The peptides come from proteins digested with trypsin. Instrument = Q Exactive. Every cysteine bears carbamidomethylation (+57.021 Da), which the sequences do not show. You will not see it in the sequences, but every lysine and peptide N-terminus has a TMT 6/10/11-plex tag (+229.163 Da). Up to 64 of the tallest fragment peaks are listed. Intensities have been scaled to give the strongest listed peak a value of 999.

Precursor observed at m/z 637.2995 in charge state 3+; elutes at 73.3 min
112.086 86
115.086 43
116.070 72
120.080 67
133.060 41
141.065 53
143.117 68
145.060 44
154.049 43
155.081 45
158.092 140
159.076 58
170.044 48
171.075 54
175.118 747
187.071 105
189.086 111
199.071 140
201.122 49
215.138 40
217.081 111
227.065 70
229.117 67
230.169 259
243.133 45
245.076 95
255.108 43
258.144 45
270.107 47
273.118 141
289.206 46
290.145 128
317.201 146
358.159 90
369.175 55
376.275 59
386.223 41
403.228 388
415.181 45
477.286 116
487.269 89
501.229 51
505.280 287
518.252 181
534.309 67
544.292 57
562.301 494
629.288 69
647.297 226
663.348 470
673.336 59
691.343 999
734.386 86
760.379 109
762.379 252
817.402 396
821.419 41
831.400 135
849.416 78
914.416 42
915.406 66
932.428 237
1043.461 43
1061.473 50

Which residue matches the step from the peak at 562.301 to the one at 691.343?
The gap equals 129.042 and corresponds to glutamate (E), which has a residue mass of 129.043.

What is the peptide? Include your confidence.
SSTGEASEN[Deamidated]GLEDIDR
Certainty: 0.99

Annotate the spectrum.
b5: 691.343
y1: 175.118
b4: 562.301
a5: 663.348
y7: 817.402
y3: 403.228
b3: 505.280
intact tag: 230.169
b6: 762.379
y8: 932.428
y5: 647.297
y4: 518.252
b1: 317.201
y2-NH3: 273.118
internal SE-H2O: 199.071
y1-NH3: 158.092
b7-H2O: 831.400
y2: 290.145
a3: 477.286
internal ST: 189.086
internal SE: 217.081
y6: 760.379
internal GE: 187.071
internal EN[Deamidated]: 245.076
internal LED: 358.159
b3-H2O: 487.269
a6: 734.386
immonium R-NH3: 112.086
b7: 849.416
internal EN[Deamidated]-H2O: 227.065
y5-H2O: 629.288
internal DI: 229.117
a4: 534.309
y8-NH3: 915.406
b5-H2O: 673.336
internal TG: 159.076
b4-H2O: 544.292
internal ST-H2O: 171.075
internal TG-H2O: 141.065
y4-NH3: 501.229
y9: 1061.473
internal DI-CO: 201.122
a1: 289.206
internal LE: 243.133
internal EN[Deamidated]GL: 415.181
y9-H2O: 1043.461
y8-H2O: 914.416
b2-H2O: 386.223
a7: 821.419
internal LE-CO: 215.138

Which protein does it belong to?
Ribosome quality control complex subunit TCF25 (TCF25, Q9BQ70), residues 137 to 152.